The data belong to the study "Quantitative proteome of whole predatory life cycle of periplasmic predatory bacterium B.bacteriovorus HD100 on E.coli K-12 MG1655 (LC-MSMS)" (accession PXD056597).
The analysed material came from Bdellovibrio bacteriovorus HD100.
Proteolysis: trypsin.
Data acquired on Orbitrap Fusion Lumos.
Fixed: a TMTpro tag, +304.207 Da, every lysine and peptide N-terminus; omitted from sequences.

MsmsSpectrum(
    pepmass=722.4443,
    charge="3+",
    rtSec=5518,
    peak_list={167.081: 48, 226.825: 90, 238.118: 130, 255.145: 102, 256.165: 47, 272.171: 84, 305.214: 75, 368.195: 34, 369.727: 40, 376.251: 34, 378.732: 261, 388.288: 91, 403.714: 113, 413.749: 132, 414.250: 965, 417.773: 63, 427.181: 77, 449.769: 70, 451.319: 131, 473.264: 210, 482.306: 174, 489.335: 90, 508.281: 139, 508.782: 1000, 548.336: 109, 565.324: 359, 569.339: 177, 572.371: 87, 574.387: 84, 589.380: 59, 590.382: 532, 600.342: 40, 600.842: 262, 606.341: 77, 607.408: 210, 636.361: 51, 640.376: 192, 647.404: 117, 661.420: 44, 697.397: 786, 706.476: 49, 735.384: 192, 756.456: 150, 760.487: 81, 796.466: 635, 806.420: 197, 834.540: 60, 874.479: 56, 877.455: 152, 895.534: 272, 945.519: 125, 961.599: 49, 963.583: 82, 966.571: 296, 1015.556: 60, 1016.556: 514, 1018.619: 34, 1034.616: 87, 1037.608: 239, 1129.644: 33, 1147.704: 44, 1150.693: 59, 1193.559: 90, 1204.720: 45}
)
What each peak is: {"y1 +K": 451.319, "y3 +GV": 607.408, "y4 +V": 706.476, "y7 +PGT": 961.599, "y8 +G": 1018.619, "y13++": 796.466, "b3 +LGV": 574.387, "b5 +FI": 834.540, "b6 +E": 963.583, "b7 +A": 1034.616, "b8 +L": 1147.704, "b9 +G": 1204.720, "y3-NH3": 590.382, "cleaved tag": 305.214}
Candidate peptides:
* LGVFIEALGPGTVGVK [99%]
PTMs: only the fixed ones
Calculated monoisotopic mass: 2164.3117 Da
Precursor error: -0.3 ppm
Matched intensity: 19%
Cleavages seen: 9 of 15
Organism: Bdellovibrio bacteriovorus
Precursor neutral mass: 2164.311 Da